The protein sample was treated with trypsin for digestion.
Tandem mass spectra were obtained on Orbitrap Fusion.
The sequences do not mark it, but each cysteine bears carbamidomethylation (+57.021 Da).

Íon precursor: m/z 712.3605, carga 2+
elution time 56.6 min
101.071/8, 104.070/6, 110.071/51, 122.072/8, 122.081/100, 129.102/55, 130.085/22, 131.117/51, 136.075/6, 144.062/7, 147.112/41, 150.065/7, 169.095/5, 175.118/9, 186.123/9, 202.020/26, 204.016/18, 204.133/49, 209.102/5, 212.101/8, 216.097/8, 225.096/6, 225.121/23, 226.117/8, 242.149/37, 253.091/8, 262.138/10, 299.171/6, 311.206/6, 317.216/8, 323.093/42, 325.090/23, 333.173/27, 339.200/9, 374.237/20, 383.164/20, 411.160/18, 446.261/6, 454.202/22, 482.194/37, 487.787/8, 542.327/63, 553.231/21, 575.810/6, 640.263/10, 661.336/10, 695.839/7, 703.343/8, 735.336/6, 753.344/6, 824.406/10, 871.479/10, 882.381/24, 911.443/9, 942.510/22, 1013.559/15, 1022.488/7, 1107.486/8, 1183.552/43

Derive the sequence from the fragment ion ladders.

The precursor has m/z 712.3605 and charge 2+, which gives a neutral mass of 1422.706 Da.

y ladder (C-terminus first), start = water + proton (19.018):
y1 147.112: +128.094 = K
y2 204.133: +57.021 = G
y3 317.216: +113.083 = L/I
y4 374.237: +57.021 = G
y6 542.327: +168.090 = a gap that could be A + P
y(n) 871.479: +329.152 = a gap, left open
y(n) 942.510: +71.031 = A
y(n) 1013.559: +71.049 = A
Whole peptide (MH+) minus the last y ion: 410.15 = a gap, left open

The b series goes from the N-terminus, and its starting value is a proton (1.007):
b(n) 411.160: +410.153 = a gap, left open
b(n) 482.194: +71.034 = A
b(n) 553.231: +71.037 = A
b(n) 640.263: +87.032 = S
b(n) 753.344: +113.081 = L/I
b(n) 882.381: +129.037 = E
b(n) 1107.486: +225.105 = a gap that could be P + Q
Step from the last b ion to MH+ less water: 298.22 = a gap, left open

What the steps support is (410.153 Da)AASLE(168.090 Da)GLGK; they leave the rest open. Any L could be I.

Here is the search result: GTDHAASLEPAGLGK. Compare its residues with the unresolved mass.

GTDH weighs 410.155, for the gap of 410.153.
PA weighs 168.090, for the gap of 168.090.
Whole peptide: calculated 1422.710 Da, measured 1422.706.

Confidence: 99%
Peaks accounted for: 147.112 y1, 204.133 y2, 317.216 y3, 374.237 y4, 542.327 y6, 871.479 y9, 942.510 y10, 1013.559 y11, 575.810 y12++, 411.160 b4, 482.194 b5, 553.231 b6, 640.263 b7, 753.344 b8, 882.381 b9, 1107.486 b12, 129.102 y1-H2O, 130.085 y1-NH3, 186.123 y2-H2O, 735.336 b8-H2O, 383.164 a4, 454.202 a5, 703.343 parent-H2O++, 226.117 PAG internal, 242.149 AGL internal, 299.171 AGLG internal, 339.200 PAGL internal, 110.071 Imm-H